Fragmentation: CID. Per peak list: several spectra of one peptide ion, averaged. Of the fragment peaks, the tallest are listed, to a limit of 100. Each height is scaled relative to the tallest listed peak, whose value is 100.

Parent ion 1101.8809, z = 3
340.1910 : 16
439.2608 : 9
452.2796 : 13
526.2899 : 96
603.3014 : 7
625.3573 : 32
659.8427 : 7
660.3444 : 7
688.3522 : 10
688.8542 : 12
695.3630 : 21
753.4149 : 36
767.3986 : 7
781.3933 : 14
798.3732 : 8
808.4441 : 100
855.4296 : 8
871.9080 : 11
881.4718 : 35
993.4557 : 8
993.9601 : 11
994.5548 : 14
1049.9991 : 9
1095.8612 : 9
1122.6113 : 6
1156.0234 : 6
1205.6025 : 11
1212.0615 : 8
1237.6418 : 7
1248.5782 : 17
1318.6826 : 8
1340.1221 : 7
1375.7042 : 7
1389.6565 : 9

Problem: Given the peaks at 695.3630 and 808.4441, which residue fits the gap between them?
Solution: A gap of 113.0811 fits leucine or isoleucine (L/I), residue mass 113.0841.

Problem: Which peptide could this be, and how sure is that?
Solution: {"APIAVGDALPDGQLGWFDENDQLQQVSVHAL": 0.99}

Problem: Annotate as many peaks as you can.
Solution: 808.4441 b9; 526.2899 y5; 753.4149 y7; 881.4718 y8; 625.3573 y6; 695.3630 b8; 1248.5782 y22²⁺; 340.1910 y3; 994.5548 y9; 452.2796 b5; 993.9601 y17²⁺+i; 1205.6025 b13; 871.9080 y15²⁺; 1095.8612 prec-H2O³⁺; 439.2608 y4; 1049.9991 y18²⁺; 798.3732 y14²⁺; 993.4557 y17²⁺; 1318.6826 b14; 1375.7042 b15; 1237.6418 y11; 1122.6113 y10

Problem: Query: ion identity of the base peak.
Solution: The ion at m/z 808.4441 is b9, corresponding to the first 9 residues (APIAVGDAL), charge 1+.

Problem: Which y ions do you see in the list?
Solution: y3, y4, y5, y6, y7, y8, y9, y10, y11, y14, y15, y17, y18 and y22.

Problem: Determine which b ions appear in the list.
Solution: b5, b8, b9, b13, b14 and b15.